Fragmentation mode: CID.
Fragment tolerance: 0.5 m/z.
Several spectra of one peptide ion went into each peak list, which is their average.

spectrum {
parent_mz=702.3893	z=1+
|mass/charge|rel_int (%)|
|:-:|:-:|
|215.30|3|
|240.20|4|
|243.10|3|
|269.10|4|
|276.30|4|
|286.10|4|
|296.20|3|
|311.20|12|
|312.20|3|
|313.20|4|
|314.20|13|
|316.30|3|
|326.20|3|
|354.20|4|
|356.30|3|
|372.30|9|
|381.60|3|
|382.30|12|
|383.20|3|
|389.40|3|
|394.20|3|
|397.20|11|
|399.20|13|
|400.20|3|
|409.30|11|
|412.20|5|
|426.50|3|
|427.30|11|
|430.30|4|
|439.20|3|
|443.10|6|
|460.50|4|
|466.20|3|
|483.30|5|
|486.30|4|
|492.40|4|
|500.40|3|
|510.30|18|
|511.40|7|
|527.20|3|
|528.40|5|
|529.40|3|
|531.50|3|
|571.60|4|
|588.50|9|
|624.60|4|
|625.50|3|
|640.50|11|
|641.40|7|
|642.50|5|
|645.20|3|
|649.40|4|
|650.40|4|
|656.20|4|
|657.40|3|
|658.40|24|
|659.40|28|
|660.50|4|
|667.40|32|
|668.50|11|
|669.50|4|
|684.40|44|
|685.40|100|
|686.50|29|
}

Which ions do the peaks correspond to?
{"588.50": "y6", "314.20": "b5", "427.30": "b6 +L", "372.30": "y3-NH3", "409.30": "b6-H2O", "510.30": "b7-H2O", "399.20": "a6", "684.40": "precursor-H2O", "685.40": "precursor-NH3", "511.40": "b7-H2O M+1"}

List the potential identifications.
GGGAALTR (prob. 95%)

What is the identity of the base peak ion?
The signal at m/z 685.40 corresponds to precursor-NH3, namely the whole peptide after loss of ammonia.